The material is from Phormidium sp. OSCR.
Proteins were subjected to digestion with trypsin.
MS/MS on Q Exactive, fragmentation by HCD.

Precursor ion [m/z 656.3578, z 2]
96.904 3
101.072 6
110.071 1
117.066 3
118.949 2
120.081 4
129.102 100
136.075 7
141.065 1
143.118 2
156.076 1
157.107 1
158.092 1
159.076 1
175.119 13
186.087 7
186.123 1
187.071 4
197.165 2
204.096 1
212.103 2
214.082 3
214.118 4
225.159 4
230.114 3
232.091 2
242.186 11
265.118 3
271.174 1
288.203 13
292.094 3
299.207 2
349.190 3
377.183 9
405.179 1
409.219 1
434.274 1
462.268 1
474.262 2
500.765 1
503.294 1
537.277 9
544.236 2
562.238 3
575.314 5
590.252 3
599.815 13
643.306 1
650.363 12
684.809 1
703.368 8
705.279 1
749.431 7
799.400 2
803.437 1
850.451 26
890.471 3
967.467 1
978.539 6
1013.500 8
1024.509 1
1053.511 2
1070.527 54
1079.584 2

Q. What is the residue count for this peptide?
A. Length: 11 residues.

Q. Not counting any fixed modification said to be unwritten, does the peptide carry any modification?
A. No, none to report.

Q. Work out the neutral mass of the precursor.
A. By the relation M = (m/z − 1.00728) × 2, M is 1310.701 Da.

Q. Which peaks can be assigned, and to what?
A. y1 = 175.119; y2 = 288.203; y4 = 474.262; y5 = 575.314; y6 = 703.368; y8 = 1013.500; y9 = 1070.527; y10(2+) = 599.815; b2 = 242.186; b3 = 299.207; b4 = 462.268; b9 = 1024.509; y1-18 = 157.107; y1-17 = 158.092; y2-17 = 271.174; b2-17 = 225.159; a4 = 434.274; TG-18 internal = 141.065; TG internal = 159.076; KG internal = 186.123; GE internal = 187.071; QT-18 internal = 212.103; QT internal = 230.114; FQT internal = 377.183; imm. Q = 101.072; imm. F = 120.081; imm. Y = 136.075

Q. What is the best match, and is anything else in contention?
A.
* LKGYFQTGELR, near certain